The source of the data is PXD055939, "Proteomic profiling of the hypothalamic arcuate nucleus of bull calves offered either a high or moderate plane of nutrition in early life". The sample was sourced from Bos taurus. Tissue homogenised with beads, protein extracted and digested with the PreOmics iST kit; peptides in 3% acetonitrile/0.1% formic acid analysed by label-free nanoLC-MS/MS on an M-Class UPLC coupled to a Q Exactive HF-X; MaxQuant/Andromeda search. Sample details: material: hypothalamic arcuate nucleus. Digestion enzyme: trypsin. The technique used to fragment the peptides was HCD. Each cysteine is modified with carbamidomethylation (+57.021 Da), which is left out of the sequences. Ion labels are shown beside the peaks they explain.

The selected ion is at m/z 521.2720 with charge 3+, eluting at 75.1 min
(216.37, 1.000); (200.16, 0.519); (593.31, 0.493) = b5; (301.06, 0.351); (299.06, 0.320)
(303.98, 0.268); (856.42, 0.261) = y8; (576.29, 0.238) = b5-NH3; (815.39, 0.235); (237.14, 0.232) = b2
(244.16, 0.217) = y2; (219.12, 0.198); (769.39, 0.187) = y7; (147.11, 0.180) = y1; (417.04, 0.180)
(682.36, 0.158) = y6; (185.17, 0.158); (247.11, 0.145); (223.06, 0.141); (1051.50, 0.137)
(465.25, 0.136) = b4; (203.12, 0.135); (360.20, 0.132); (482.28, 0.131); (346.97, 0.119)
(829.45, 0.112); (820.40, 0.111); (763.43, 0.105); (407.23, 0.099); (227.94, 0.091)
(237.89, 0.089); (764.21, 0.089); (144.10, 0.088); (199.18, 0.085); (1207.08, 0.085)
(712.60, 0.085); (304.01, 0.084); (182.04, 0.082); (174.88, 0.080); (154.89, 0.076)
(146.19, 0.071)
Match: HVIDQLSSGFFSPK
Estimated confidence: firm
Mods: none
Calculated mass: 1560.7936 Da
Precursor mass error: +0.3 ppm
Cleavages seen: 8 of 13
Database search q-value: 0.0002
Source protein: Glycogen phosphorylase, muscle form (PYGM, P79334)
Protein's organism: Bos taurus
Observed mass: 1560.794 Da
Stretches of unproven order: H1-V2, I3-D4, G9-S12